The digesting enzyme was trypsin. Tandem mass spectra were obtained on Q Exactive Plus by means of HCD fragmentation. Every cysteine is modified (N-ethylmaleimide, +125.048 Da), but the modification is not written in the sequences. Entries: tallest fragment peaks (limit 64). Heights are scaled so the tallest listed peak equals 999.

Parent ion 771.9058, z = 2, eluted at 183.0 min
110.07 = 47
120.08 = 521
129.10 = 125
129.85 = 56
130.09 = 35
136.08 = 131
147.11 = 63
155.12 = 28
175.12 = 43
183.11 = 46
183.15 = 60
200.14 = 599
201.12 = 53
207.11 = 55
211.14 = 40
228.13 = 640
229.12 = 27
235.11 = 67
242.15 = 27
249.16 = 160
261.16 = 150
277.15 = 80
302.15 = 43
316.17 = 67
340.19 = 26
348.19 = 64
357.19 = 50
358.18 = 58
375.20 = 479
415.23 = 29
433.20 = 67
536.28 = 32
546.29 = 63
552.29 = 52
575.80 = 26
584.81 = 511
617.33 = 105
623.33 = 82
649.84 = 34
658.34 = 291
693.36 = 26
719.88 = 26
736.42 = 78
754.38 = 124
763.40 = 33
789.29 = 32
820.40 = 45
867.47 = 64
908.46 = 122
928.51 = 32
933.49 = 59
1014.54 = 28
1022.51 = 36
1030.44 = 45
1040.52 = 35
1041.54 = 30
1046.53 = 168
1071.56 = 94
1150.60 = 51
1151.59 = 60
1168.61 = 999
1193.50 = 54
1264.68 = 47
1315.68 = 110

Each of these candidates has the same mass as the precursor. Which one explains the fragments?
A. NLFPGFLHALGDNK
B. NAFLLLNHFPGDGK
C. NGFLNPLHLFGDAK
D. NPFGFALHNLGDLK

A, sequence NLFPGFLHALGDNK.

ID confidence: very high
Peak annotations:
y11 1168.61
b2 228.13
a2 200.14
immonium F 120.08
y11 2+ 584.81
b3 375.20
y12 2+ 658.34
y2 261.16
y1-H2O 129.10
y7 754.38
y12 1315.68
y6 617.33
y10 1071.56
internal PGFLHA 623.33
y4 433.20
y8 867.47
y5 546.29
y1 147.11
y11-NH3 1151.59
b3-NH3 358.18
internal PGFLH 552.29
b11-NH3 1150.60
b3-H2O 357.19
immonium H 110.07
internal FPG 302.15
y1-NH3 130.09
y12-NH3 2+ 649.84
precursor-NH3 2+ 763.40
y10 2+ 536.28
internal LFPG 415.23
y9 1014.54
internal ALG 242.15
b11-NH3 2+ 575.80
Likely interfering peptide: AYIYGALADCCK (2+), giving b2 235.11, b3 348.19, y5 789.29, y8 1030.44, y9 1193.50